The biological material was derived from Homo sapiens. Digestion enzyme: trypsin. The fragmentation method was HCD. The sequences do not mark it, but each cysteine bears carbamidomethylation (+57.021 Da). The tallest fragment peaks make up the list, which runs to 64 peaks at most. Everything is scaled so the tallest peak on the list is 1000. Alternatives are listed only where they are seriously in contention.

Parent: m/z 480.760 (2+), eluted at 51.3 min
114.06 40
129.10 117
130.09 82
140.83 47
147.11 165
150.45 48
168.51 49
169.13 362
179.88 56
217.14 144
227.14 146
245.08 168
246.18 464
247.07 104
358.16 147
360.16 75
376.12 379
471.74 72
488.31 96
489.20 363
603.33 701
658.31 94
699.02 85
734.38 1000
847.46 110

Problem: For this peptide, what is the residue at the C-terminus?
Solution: Residue: lysine (K).

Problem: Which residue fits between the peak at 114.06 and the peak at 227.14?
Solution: gap=113.08; residue=leucine or isoleucine (L/I); residue mass=113.08

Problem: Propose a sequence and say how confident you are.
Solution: [+42.0106]-ALMDEIVK (very likely)

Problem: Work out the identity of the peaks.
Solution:
  734.38 y6
  603.33 y5
  246.18 y2
  376.12 int MDE
  489.20 int LMDE
  245.08 int DE
  147.11 y1
  358.16 int DEI
  227.14 b2
  129.10 y1-H2O
  847.46 y7
  247.07 int MD
  488.31 y4
  130.09 y1-NH3
  360.16 int LMD
  114.06 b1

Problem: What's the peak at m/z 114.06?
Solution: The peak at m/z 114.06 is b1: the first residue (A), charge 1+.

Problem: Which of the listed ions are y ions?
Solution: y1, y2, y4, y5, y6 and y7.

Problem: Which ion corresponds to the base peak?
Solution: That's y6 at m/z 734.38, in other words the last 6 residues (MDEIVK), charge 1+.